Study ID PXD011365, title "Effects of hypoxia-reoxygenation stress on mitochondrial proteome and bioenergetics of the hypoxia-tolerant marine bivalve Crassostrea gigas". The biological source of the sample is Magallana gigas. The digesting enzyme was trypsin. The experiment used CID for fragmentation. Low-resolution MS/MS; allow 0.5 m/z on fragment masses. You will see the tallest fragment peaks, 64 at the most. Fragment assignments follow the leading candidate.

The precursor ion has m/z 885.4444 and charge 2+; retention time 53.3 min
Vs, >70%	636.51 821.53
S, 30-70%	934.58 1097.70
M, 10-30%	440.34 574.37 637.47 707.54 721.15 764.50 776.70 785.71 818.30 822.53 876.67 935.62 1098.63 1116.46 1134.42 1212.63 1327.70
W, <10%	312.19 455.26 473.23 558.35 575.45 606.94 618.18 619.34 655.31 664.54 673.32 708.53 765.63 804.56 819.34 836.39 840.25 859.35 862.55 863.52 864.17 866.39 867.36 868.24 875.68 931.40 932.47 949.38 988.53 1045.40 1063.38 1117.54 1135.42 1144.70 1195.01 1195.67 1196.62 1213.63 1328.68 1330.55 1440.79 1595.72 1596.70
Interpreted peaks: [(440.34, "y3 +QHR"), (636.51, "y5 +PV"), (707.54, "y6 +A"), (764.50, "y7 +G"), (821.53, "y8 +G"), (934.58, "y9 +L"), (1097.70, "y10 +Y"), (1212.63, "y11 +D"), (606.94, "y11(2+)"), (1327.70, "y12 +D"), (664.54, "y12(2+)"), (721.15, "y13(2+) +L"), (785.71, "y14(2+) +E"), (558.35, "b5"), (673.32, "b6 +D"), (836.39, "b7 +Y"), (1595.72, "b15"), (804.56, "y8-NH3"), (1195.67, "y11-NH3"), (776.70, "y14-H2O(2+)"), (818.30, "b7-H2O"), (931.40, "b8-H2O"), (988.53, "b9-H2O"), (1116.46, "b11-H2O"), (876.67, "prec-H2O(2+)"), (637.47, "y5 isotope"), (708.53, "y6 isotope"), (765.63, "y7 isotope"), (819.34, "b7-H2O isotope"), (822.53, "y8 isotope"), (932.47, "b8-H2O isotope"), (935.62, "y9 isotope"), (1098.63, "y10 isotope"), (1117.54, "b11-H2O isotope"), (1196.62, "y11-NH3 isotope"), (1328.68, "y12 isotope"), (1596.70, "b15 isotope")]
Shortlist:
- TVELDDYLGGAPVQHR (confidence 99%)
Modified residues: none | Error: -0.1 ppm | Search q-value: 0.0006 | Observed mass: 1768.874 Da